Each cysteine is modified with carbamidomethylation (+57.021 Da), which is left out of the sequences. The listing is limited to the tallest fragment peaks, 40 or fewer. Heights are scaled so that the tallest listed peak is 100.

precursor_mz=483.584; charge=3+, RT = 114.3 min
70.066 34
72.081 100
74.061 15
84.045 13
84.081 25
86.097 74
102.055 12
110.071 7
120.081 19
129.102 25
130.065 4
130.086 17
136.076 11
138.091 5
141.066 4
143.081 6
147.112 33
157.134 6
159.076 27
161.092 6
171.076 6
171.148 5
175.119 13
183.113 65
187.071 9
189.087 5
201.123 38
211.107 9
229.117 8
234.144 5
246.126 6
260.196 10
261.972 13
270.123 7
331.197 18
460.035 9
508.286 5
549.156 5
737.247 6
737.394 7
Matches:
#1 DAVDREIGYVPSK	90%
Chemical formula: C63H101N17O22; Calculated mass: 1447.7307 Da; Intensity explained: 61%; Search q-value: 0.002; Protein match: Acetyl-CoA carboxylase (TRIADDRAFT_22916, B3RSH2); Residues: 1801-1813; Measured neutral mass: 1447.730 Da
Ion assignments:
P immonium 70.066
V immonium 72.081
y1²⁺ 74.061
E-H2O immonium 84.045
K-NH3 immonium 84.081
L/I immonium 86.097
E immonium 102.055
y1-H2O 129.102
y1-NH3 130.086
Y immonium 136.076
y1 147.112
a2 159.076
b2 187.071
y2 234.144
y3 331.197

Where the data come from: The analysed material came from Trichoplax sp. H2. Sample details: material: whole animals. Enzyme used for proteolysis: trypsin. The spectra come from Q Exactive, and fragmentation was by HCD.